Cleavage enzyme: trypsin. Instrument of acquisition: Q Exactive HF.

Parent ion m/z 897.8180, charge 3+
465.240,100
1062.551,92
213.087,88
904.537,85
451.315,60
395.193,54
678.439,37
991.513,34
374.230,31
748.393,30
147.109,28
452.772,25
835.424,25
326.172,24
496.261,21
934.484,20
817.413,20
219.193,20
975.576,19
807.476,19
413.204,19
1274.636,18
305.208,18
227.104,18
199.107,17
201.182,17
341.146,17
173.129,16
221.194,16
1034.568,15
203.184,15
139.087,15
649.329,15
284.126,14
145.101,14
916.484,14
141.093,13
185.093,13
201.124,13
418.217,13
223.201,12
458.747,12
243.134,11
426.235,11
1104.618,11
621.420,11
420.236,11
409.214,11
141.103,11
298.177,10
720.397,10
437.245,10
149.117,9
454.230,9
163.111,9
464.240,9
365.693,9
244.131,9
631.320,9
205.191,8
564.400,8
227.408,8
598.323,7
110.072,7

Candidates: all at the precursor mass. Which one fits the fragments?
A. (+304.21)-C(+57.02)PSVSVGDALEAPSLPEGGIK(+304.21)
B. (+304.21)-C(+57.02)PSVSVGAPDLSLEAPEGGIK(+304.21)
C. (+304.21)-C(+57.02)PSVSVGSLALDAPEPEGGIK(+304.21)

(+304.21)-C(+57.02)PSVSVGAPDLSLEAPEGGIK(+304.21), listed as B. Matched ions (b and y): 13 for A, 17 for B and 13 for C.

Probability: 0.99
Peaks accounted for: int. LS-CO 173.129, int. PS 185.093, int. PE-CO 199.107, int. LS 201.124, int. PD 213.087, int. PE 227.104, int. LE 243.134, int. PDL 326.172, int. GAPD 341.146, int. PDLS 413.204, a1 437.245, y1 451.315, y6(2+) 452.772, int. PEGGI 454.230, b1 465.240, y2 564.400, y3 621.420, b3-H2O 631.320, b3 649.329, y4 678.439, a4 720.397, b4 748.393, y5 807.476, b5-H2O 817.413, b5 835.424, y6 904.537, b6-H2O 916.484, b6 934.484, y7 975.576, b7 991.513, b8 1062.551, y8 1104.618, b10 1274.636